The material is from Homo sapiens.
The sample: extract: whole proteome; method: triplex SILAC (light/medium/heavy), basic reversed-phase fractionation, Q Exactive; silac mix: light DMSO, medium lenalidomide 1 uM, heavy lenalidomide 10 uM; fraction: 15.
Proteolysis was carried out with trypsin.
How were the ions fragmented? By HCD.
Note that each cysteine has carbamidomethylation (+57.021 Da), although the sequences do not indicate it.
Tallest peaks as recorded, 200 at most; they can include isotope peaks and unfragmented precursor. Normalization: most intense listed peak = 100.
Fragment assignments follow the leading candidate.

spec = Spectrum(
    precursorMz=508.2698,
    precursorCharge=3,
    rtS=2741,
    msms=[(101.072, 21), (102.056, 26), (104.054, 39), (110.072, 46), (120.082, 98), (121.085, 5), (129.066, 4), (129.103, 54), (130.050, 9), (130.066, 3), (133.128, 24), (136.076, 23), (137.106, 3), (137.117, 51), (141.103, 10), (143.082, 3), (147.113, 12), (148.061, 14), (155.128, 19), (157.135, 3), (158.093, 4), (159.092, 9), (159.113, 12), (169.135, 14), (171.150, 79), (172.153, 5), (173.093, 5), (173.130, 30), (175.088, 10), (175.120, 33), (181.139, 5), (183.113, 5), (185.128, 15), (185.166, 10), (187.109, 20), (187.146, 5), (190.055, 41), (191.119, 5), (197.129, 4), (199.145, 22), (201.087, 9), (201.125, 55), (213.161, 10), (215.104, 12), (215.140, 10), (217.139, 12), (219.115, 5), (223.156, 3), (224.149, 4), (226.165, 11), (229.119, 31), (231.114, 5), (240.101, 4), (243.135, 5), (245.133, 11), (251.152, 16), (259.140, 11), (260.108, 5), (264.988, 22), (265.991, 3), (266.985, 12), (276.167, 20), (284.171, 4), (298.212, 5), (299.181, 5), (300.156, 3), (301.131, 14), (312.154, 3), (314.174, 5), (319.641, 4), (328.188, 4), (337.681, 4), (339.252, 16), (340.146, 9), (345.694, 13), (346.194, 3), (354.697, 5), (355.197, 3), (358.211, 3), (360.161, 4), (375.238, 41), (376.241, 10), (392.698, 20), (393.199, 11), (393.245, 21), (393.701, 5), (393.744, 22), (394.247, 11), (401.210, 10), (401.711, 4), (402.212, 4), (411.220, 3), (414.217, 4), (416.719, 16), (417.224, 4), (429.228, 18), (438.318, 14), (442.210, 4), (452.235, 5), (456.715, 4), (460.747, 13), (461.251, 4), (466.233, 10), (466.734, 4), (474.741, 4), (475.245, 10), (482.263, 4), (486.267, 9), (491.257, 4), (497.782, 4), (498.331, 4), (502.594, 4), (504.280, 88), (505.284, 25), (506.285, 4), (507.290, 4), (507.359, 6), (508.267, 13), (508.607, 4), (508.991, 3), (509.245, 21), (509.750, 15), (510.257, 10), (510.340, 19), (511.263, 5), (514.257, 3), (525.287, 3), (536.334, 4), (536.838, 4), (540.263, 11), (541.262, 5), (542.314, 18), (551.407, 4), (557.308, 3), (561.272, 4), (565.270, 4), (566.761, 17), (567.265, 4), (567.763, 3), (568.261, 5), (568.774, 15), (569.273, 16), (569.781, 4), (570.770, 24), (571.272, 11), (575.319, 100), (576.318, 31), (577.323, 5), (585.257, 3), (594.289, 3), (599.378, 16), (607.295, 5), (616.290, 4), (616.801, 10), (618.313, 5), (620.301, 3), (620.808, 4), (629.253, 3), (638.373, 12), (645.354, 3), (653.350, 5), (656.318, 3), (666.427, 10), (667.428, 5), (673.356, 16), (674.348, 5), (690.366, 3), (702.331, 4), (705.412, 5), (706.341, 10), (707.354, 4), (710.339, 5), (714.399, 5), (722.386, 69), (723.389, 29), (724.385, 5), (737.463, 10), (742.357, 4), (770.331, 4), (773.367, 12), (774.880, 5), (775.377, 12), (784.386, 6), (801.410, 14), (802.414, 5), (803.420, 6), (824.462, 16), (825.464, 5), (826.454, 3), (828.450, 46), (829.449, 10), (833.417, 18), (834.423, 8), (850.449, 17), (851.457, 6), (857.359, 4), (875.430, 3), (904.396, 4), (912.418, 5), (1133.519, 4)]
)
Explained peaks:
m/z 175.120: y1
m/z 276.167: y2
m/z 375.238: y3
m/z 504.280: y4
m/z 575.319: y5
m/z 722.386: y6
m/z 850.449: y7
m/z 429.228: b3
m/z 542.314: b4
m/z 673.356: b5
m/z 801.410: b6
m/z 401.210: b6^2+
m/z 474.741: b7^2+
m/z 158.093: y1-17
m/z 259.140: y2-17
m/z 358.211: y3-17
m/z 486.267: y4-18
m/z 557.308: y5-18
m/z 833.417: y7-17
m/z 416.719: y7-18^2+
m/z 411.220: b3-18
m/z 525.287: b4-17
m/z 656.318: b5-17
m/z 784.386: b6-17
m/z 392.698: b6-17^2+
m/z 466.233: b7-17^2+
m/z 645.354: a5
m/z 502.594: p-17^3+
m/z 508.267: p^3+
m/z 300.156: internal-AEV
m/z 414.217: internal-YHL
m/z 101.072: imm Q
m/z 102.056: imm E
m/z 104.054: imm M
m/z 110.072: imm H
m/z 120.082: imm F
m/z 136.076: imm Y
m/z 121.085: imm F iso1
m/z 376.241: y3 iso1
m/z 393.199: b6-17^2+ iso1
m/z 393.701: b6-17^2+ iso2
m/z 401.711: b6^2+ iso1
m/z 402.212: b6^2+ iso2
m/z 417.224: y7-18^2+ iso1
m/z 466.734: b7-17^2+ iso1
m/z 505.284: y4 iso1
m/z 506.285: y4 iso2
m/z 576.318: y5 iso1
m/z 577.323: y5 iso2
m/z 723.389: y6 iso1
m/z 802.414: b6 iso1
m/z 803.420: b6 iso2
m/z 834.423: y7-17 iso1
m/z 851.457: y7 iso1
Proposed peptides:
1. KYHLMQFAEVTR, 99%
PTMs: none
Chemical formula: C69H107N19O18S
Theoretical neutral mass: 1521.7762 Da
Share of listed intensity explained: 40%
Cleavages seen: 9 of 11
Organism: Homo sapiens